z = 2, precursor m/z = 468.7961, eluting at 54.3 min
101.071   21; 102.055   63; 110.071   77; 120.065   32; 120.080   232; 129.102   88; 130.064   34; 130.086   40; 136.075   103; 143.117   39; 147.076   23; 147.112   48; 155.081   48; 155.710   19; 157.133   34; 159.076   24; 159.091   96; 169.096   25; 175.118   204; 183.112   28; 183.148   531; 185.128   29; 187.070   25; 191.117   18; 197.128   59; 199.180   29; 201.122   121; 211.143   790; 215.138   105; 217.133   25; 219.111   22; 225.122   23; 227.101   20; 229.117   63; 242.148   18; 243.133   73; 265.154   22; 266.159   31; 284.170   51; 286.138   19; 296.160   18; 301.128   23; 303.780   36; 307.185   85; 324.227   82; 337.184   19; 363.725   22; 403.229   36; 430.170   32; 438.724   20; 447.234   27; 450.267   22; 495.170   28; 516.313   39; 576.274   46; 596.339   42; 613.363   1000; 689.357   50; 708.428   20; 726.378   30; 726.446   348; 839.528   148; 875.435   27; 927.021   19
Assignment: PLLPLIDR, probability 0.99
PTMs: none; Formula: C44H77N11O11; Calculated mass: 935.5804 Da; Intensity explained: 63%; Bonds covered: 6 of 7; Protein: N-acylethanolamine-hydrolyzing acid amidase (LOC116296810, A0A6P8I7U0); Position in protein: 63-70; Order not shown by the fragments: I6-D7
Interpreted peaks:
101.071   21 [none]; 102.055   63 [none]; 110.071   77 [none]; 120.065   32 [none]; 120.080   232 [none]; 129.102   88 [none]; 130.064   34 [none]; 130.086   40 [none]; 136.075   103 [none]; 143.117   39 [none]; 147.076   23 [none]; 147.112   48 [none]; 155.081   48 [none]; 155.710   19 [none]; 157.133   34 [none]; 159.076   24 [none]; 159.091   96 [none]; 169.096   25 [none]; 175.118   204 [y1]; 183.112   28 [none]; 183.148   531 [a2]; 185.128   29 [none]; 187.070   25 [none]; 191.117   18 [none]; 197.128   59 [none]; 199.180   29 [none]; 201.122   121 [internal ID-CO]; 211.143   790 [b2]; 215.138   105 [none]; 217.133   25 [none]; 219.111   22 [none]; 225.122   23 [none]; 227.101   20 [none]; 229.117   63 [internal ID]; 242.148   18 [none]; 243.133   73 [none]; 265.154   22 [none]; 266.159   31 [none]; 284.170   51 [none]; 286.138   19 [none]; 296.160   18 [none]; 301.128   23 [none]; 303.780   36 [none]; 307.185   85 [y5++]; 324.227   82 [b3]; 337.184   19 [none]; 363.725   22 [y6++]; 403.229   36 [y3]; 430.170   32 [none]; 438.724   20 [none]; 447.234   27 [none]; 450.267   22 [none]; 495.170   28 [none]; 516.313   39 [y4]; 576.274   46 [none]; 596.339   42 [y5-NH3]; 613.363   1000 [y5]; 689.357   50 [none]; 708.428   20 [y6-H2O]; 726.378   30 [none]; 726.446   348 [y6]; 839.528   148 [y7]; 875.435   27 [none]; 927.021   19 [none]

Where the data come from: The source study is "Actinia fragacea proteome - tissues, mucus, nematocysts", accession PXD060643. The sample under study is from Actinia fragacea. Conditions of this sample: extract: SDT buffer protein extract, trypsin digest. The proteins had been digested by trypsin. The spectra come from Q Exactive HF, and fragmentation was by HCD.